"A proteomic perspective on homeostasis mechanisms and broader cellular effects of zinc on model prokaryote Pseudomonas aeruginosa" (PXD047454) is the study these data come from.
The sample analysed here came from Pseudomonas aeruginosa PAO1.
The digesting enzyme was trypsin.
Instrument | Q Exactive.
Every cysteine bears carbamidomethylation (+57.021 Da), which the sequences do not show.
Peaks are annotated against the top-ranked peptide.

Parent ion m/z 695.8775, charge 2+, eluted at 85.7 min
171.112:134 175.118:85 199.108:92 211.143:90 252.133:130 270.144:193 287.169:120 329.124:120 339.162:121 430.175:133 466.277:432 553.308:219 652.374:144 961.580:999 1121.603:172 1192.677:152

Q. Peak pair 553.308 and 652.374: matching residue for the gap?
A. They sit 99.066 apart, and that matches valine (V) (residue mass 99.068).

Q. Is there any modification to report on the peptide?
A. No modification to report.

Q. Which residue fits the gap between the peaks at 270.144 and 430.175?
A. The peaks are 160.031 apart, matching cysteine (C) with carbamidomethylation with residue mass 160.031.

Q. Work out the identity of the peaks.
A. 175.118 y1 | 466.277 y4 | 553.308 y5 | 652.374 y6 | 961.580 y9 | 1121.603 y10 | 199.108 b2 | 270.144 b3 | 430.175 b4 | 252.133 b3-18 | 171.112 a2 | 211.143 internal PL

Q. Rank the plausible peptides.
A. {"TPACPLVVSPPPR": "firm, 99%"}

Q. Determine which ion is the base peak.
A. The m/z 961.580 peak is y9, meaning the last 9 residues (PLVVSPPPR), charge 1+.

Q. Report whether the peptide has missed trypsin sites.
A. Count: 0.